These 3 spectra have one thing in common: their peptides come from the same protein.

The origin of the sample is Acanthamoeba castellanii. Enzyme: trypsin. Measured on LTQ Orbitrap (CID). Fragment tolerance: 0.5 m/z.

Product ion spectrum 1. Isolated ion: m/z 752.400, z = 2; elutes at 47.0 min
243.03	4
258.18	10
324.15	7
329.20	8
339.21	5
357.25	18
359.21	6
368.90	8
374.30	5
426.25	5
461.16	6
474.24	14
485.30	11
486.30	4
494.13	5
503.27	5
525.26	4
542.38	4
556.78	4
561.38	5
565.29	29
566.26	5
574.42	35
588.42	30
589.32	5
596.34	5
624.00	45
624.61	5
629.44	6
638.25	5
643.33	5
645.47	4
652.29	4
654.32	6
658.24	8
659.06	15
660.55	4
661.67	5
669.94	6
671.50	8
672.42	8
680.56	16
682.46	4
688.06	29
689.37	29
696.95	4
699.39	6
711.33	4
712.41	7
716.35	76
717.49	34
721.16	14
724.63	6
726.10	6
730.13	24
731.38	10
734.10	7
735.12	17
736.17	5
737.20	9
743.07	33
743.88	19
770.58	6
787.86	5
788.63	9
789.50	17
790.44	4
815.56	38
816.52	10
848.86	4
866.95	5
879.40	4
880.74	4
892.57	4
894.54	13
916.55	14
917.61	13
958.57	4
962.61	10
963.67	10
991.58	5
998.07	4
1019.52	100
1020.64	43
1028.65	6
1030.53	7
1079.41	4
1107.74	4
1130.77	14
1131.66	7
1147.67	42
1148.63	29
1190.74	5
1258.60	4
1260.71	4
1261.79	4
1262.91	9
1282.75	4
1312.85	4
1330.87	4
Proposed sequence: SGLVQGFVQNDLAR [0.99]
What each peak is:
1019.52: y_9
716.35: y_6
624.00: y_11^2+
1020.64: y_9 isotope
1147.67: y_10
815.56: y_7
574.42: y_10^2+
717.49: y_6 isotope
743.07: parent-H2O^2+
588.42: y_5
565.29: y_10-H2O^2+
1148.63: y_10 isotope
689.37: b_7
357.25: b_4
680.56: y_12^2+
474.24: y_4
916.55: b_9
485.30: b_5
258.18: b_3
816.52: y_7 isotope
962.61: y_8
672.42: b_7-NH3
329.20: a_4
1030.53: b_10
359.21: y_3
699.39: y_6-NH3
589.32: y_5 isotope
339.21: b_4-H2O
486.30: b_5 isotope
542.38: b_6
525.26: b_6-NH3
1258.60: b_12

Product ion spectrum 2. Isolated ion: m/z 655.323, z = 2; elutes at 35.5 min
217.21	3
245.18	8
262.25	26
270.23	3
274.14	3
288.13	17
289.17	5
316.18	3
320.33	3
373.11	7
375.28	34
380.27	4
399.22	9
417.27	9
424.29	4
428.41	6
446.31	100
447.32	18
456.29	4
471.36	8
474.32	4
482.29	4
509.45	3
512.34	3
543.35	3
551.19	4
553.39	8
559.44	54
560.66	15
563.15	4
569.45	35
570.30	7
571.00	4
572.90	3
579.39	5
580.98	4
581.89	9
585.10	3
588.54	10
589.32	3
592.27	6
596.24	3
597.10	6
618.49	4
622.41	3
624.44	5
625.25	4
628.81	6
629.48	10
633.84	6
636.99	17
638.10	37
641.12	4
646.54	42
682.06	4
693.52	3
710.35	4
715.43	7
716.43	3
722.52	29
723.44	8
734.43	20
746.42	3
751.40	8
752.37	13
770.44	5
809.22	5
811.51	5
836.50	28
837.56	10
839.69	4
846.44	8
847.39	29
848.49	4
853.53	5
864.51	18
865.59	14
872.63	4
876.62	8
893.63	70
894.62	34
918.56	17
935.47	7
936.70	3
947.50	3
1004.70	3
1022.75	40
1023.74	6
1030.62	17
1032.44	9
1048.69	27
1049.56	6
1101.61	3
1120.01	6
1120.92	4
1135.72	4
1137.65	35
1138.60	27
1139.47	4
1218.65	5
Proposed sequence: TADEGNYLALSR [0.99]
What each peak is:
446.31: y_4
893.63: y_8
559.44: y_5
646.54: parent-H2O^2+
1022.75: y_9
1137.65: y_10
569.45: y_10^2+
894.62: y_8 isotope
375.28: y_3
847.39: b_8-NH3
722.52: y_6
836.50: y_7
1048.69: b_10
1138.60: y_10 isotope
262.25: y_2
734.43: b_7-NH3
864.51: b_8
447.32: y_4 isotope
288.13: b_3
1030.62: b_10-H2O
918.56: b_9-NH3
837.56: y_7 isotope
417.27: b_4
399.22: b_4-H2O
751.40: b_7
723.44: y_6 isotope
245.18: y_2-NH3
846.44: b_8-H2O
876.62: y_8-NH3
935.47: b_9
1049.56: b_10 isotope
1023.74: y_9 isotope
428.41: y_4-H2O
456.29: b_5-H2O
848.49: b_8-NH3 isotope
1135.72: b_11
474.32: b_5
270.23: b_3-H2O
1004.70: y_9-H2O

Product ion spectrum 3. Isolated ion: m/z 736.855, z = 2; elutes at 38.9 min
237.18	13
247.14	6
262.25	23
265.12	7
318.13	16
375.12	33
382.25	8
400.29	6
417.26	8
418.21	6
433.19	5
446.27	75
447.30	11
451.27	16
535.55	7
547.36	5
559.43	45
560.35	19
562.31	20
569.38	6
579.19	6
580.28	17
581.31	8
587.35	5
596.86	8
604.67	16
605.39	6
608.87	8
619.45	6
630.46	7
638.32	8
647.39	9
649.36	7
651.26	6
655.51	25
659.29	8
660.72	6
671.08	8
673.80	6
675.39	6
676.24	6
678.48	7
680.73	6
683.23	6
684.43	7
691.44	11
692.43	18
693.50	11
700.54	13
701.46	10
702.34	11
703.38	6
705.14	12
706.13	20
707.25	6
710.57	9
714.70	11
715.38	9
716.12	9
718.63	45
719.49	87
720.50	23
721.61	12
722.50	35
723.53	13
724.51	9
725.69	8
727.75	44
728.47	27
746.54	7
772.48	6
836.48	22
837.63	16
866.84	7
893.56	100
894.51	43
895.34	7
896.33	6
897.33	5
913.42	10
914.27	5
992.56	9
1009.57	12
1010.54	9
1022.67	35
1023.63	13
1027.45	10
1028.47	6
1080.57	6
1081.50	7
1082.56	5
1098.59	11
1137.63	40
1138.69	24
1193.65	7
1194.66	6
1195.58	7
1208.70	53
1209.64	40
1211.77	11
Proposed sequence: YTADEGNYLALSR [0.99]
What each peak is:
893.56: y_8
446.27: y_4
1208.70: y_11
559.43: y_5
727.75: parent-H2O^2+
894.51: y_8 isotope
1137.63: y_10
1209.64: y_11 isotope
722.50: y_6
1022.67: y_9
375.12: y_3
655.51: y_12^2+
1138.69: y_10 isotope
262.25: y_2
836.48: y_7
562.31: b_5-H2O
560.35: y_5 isotope
580.28: b_5
451.27: b_4
318.13: b_3-H2O
723.53: y_6 isotope
237.18: a_2
1023.63: y_9 isotope
1009.57: b_9-H2O
1098.59: b_10
1211.77: b_11
447.30: y_4 isotope
1027.45: b_9
1010.54: b_9-H2O isotope
581.31: b_5 isotope
1193.65: b_11-H2O
1081.50: b_10-NH3
265.12: b_2
247.14: b_2-H2O
1080.57: b_10-H2O
569.38: y_10^2+
1028.47: b_9 isotope
433.19: b_4-H2O
1082.56: b_10-NH3 isotope

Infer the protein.
Carboxylic ester hydrolase (ACA1_183640, L8H9L6).

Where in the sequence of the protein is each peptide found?
SGLVQGFVQNDLAR (37-50), YTADEGNYLALSR (324-336), TADEGNYLALSR (325-336).

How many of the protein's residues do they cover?
5%, that is 27 of 525 residues.